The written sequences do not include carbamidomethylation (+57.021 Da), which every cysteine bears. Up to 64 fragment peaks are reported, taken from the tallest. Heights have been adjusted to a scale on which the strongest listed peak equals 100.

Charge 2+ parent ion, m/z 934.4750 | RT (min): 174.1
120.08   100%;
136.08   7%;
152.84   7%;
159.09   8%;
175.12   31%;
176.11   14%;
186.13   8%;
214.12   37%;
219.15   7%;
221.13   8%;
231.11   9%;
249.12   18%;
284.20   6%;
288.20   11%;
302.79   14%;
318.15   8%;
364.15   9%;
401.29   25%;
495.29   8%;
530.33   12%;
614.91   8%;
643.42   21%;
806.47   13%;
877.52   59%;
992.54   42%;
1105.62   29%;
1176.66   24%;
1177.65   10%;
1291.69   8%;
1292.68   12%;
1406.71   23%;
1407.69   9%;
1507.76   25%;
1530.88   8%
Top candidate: GGVFTDDALDAYLELLR (prob. 99%)
PTMs: none; Error: -0.5 ppm; Explained intensity: 82%; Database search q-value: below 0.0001; Species: Proteus mirabilis
Marked peaks: Imm-F (120.08) | Imm-Y (136.08) | y1 (175.12) | a3 (186.13) | b3 (214.12) | internal FT-CO (221.13) | internal FT-H2O (231.11) | internal FT (249.12) | y2 (288.20) | y3 (401.29) | y4 (530.33) | y5 (643.42) | y6 (806.47) | y7 (877.52) | y8 (992.54) | y9 (1105.62) | y10 (1176.66) | y11 (1291.69) | y11 iso1 (1292.68) | y12 (1406.71) | y13 (1507.76)

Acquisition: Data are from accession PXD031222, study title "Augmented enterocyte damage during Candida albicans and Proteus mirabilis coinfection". Species in the dataset: Candida albicans and Proteus mirabilis HI4320. Sample details: strain: HI4320; medium: KBM cell culture medium; treatment: none (unconditioned medium); time: 5 h. Proteins were subjected to digestion with trypsin. Note that the instrument was Q Exactive HF.